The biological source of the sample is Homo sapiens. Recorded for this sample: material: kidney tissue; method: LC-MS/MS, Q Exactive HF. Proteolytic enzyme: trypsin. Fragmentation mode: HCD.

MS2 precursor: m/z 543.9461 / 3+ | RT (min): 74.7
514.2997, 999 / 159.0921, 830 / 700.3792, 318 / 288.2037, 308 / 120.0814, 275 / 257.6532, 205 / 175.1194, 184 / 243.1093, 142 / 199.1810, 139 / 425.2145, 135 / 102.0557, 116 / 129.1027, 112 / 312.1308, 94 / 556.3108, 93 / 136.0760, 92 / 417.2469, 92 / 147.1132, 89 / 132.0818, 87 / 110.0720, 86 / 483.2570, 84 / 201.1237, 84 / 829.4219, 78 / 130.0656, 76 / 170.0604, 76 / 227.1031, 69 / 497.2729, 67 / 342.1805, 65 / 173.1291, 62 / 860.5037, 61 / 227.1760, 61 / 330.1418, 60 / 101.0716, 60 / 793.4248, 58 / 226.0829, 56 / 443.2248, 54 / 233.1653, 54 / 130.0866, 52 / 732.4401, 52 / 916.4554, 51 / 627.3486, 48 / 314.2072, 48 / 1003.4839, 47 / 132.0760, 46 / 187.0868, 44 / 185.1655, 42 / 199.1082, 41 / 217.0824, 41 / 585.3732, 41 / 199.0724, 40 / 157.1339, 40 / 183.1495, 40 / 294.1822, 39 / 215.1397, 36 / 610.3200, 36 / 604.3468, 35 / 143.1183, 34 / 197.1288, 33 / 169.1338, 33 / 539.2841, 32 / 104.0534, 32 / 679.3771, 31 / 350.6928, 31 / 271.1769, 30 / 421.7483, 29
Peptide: NQSLLASSEWPELR (firm, 99%)
Theoretical neutral mass: 1628.8158 Da
Share of listed intensity explained: 73%
Precursor neutral mass: 1628.816 Da
Residues the ladder does not order: N1-Q2
Peak assignments:
- 175.1194: y1
- 288.2037: y2
- 417.2469: y3
- 514.2997: y4
- 257.6532: y4(2+)
- 700.3792: y5
- 350.6928: y5(2+)
- 829.4219: y6
- 916.4554: y7
- 1003.4839: y8
- 243.1093: b2
- 330.1418: b3
- 443.2248: b4
- 556.3108: b5
- 627.3486: b6
- 271.1769: y2-17
- 497.2729: y4-17
- 342.1805: y5-17(2+)
- 226.0829: b2-17
- 312.1308: b3-18
- 425.2145: b4-18
- 539.2841: b5-17
- 610.3200: b6-17
- 173.1291: int SL-28
- 199.0724: int SE-18
- 199.1082: int PE-28
- 199.1810: int LL-28
- 201.1237: int SL
- 217.0824: int SE
- 227.1031: int PE
- 227.1760: int LL
- 314.2072: int SLL
- 101.0716: imm. Q
- 102.0557: imm. E
- 159.0921: imm. W